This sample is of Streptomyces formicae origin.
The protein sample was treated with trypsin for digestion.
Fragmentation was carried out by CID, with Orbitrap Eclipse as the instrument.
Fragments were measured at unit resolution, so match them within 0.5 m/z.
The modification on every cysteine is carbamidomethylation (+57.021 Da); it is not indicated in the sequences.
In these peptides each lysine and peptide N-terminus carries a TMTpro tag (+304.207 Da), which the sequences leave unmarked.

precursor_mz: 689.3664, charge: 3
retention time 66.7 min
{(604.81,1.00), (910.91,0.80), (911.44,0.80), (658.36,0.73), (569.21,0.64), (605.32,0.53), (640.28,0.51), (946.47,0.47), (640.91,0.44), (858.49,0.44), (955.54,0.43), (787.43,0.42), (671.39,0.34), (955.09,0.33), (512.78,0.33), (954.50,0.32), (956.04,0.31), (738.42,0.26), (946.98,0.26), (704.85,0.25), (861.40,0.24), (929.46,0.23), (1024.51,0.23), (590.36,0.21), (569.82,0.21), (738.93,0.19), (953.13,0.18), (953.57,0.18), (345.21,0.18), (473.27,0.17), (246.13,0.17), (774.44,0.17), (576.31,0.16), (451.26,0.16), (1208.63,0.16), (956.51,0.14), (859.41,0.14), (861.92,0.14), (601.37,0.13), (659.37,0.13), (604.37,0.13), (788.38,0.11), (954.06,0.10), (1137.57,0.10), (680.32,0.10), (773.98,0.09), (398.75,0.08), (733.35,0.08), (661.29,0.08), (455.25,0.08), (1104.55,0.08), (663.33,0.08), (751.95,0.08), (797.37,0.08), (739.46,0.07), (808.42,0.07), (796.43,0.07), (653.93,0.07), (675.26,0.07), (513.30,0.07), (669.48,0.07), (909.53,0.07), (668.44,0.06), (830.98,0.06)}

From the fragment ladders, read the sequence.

The precursor, m/z 689.3664 with charge state 3+, has neutral mass 2065.077 Da.

The y-ion series, read from the C-terminus, with a start of 19.018 (water plus a proton):
y2 246.13: +227.11 = a gap that may be A + R, or L/I + N, or Q + V (this step gives no order)
y3 345.21: +99.08 = V
y4 473.27: +128.06 = Q
y5 601.37: +128.10 = Q
y6 658.36: +56.99 = G
y7 787.43: +129.07 = E
y8 858.49: +71.06 = A
y9 929.46: +70.97 = A
From the final y ion to the whole peptide (MH+): 1136.62 = a stretch that the mass alone does not identify

Series: b; read from: N-terminus; start: a proton (1.007):
b? 668.44: +667.43 = a stretch that the mass alone does not identify
b? 796.43: +127.99 = Q
b? 909.53: +113.10 = L/I
b? 1024.51: +114.98 = D
b? 1137.57: +113.06 = L/I
b? 1208.63: +71.06 = A

Result: [667.43 Da]QLDLAAEGQQV[227.11 Da], incomplete where a mass is shown. L = Leu or Ile.

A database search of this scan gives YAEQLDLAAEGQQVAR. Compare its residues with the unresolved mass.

(+304.21)-YAE weighs 667.350, for the gap of 667.43.
AR weighs 227.138, for the gap of 227.11.
Total: 2065.076 Da calculated, 2065.077 Da from the precursor.

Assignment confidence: 99%
Peak assignments:
y2: 246.13
y3: 345.21
b4²⁺: 398.75
y4-H2O or b5²⁺: 455.25
y4: 473.27
b6²⁺ or y10-H2O²⁺: 512.78
y5: 601.37
b8²⁺: 604.81
b9²⁺ or a3: 640.28
y6: 658.36
y6+i: 659.37
b3: 668.44
b10²⁺: 704.85
b11²⁺: 733.35
y7: 787.43
y7+i: 788.38
b4: 796.43
b12²⁺: 797.37
y8: 858.49
y8+i: 859.41
b13²⁺: 861.40
b5: 909.53
b14²⁺: 910.91
y9: 929.46
b15²⁺: 946.47
b6: 1024.51
b7: 1137.57
b8: 1208.63